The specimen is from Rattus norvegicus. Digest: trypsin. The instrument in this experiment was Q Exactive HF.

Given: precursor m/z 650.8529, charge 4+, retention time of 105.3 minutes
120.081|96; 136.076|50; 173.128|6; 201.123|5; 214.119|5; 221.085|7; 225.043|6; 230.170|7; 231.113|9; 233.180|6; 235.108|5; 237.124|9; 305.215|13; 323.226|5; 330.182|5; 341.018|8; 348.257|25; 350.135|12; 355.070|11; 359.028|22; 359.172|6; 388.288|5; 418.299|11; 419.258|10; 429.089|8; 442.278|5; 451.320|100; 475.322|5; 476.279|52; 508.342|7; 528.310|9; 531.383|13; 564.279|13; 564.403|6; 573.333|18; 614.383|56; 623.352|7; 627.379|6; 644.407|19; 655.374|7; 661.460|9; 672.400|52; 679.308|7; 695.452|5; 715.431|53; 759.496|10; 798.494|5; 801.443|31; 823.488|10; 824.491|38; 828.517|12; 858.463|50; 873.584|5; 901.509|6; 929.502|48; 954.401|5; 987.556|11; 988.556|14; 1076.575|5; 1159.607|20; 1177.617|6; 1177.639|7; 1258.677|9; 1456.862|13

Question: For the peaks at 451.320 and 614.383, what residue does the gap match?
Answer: The residue mass of tyrosine (Y) is 163.063, which matches the gap of 163.063.

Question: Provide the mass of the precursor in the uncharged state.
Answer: Using (m/z − 1.00728) × 4, the mass is 2599.382 Da.

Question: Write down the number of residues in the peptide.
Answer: It contains 18 residues.

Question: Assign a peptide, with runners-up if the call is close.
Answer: [TMTpro]-NGPVEGAFTVFSDFLTYK[TMTpro], 99%

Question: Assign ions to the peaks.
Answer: 451.32 y1, 614.38 y2, 715.43 y3, 828.52 y4, 1177.64 y7, 419.26 b1, 476.28 b2, 573.33 b3, 672.40 b4, 801.44 b5, 858.46 b6, 929.50 b7, 1076.58 b8, 1177.62 b9, 655.37 b4-NH3, 1159.61 b9-H2O, 1258.68 b10-H2O, 644.41 a4, 901.51 a7, 173.13 internal TV-CO, 201.12 internal TV, 235.11 internal FS, 350.14 internal FSD, 120.08 immonium F, 136.08 immonium Y, 305.22 intact tag

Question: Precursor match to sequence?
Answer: That is an error of +0.2 ppm, since the calculated m/z is 650.8528.

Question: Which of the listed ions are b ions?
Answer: b1, b2, b3, b4, b5, b6, b7, b8 and b9.

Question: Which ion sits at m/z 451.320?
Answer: m/z 451.320 is due to y1, that is, the last residue (K), charge 1+.

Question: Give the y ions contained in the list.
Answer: y1, y2, y3, y4 and y7.